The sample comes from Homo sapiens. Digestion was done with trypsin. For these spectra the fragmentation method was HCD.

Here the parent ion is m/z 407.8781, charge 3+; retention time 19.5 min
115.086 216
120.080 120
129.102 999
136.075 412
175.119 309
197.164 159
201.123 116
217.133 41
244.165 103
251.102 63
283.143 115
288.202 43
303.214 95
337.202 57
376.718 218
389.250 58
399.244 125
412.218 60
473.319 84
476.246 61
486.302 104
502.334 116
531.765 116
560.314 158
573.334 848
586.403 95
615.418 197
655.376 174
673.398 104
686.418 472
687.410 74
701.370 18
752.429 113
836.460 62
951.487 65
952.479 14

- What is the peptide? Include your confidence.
  AAQDYLQEKR, 99%

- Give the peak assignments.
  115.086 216 a2
120.080 120 ?
129.102 999 ?
136.075 412 immonium Y
175.119 309 y1
197.164 159 ?
201.123 116 ?
217.133 41 ?
244.165 103 ?
251.102 63 ?
283.143 115 ?
288.202 43 ?
303.214 95 y2
337.202 57 y5²⁺
376.718 218 ?
389.250 58 ?
399.244 125 ?
412.218 60 ?
473.319 84 ?
476.246 61 y7²⁺
486.302 104 ?
502.334 116 ?
531.765 116 y8-NH3²⁺
560.314 158 y4
573.334 848 ?
586.403 95 ?
615.418 197 ?
655.376 174 ?
673.398 104 y5
686.418 472 ?
687.410 74 ?
701.370 18 ?
752.429 113 ?
836.460 62 y6
951.487 65 y7
952.479 14 ?

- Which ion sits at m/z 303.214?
  The ion observed at m/z 303.214 is y2. It represents the last 2 residues (KR), charge 1+.

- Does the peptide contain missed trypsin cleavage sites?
  Yes, 1; the enzyme did not cut after K9.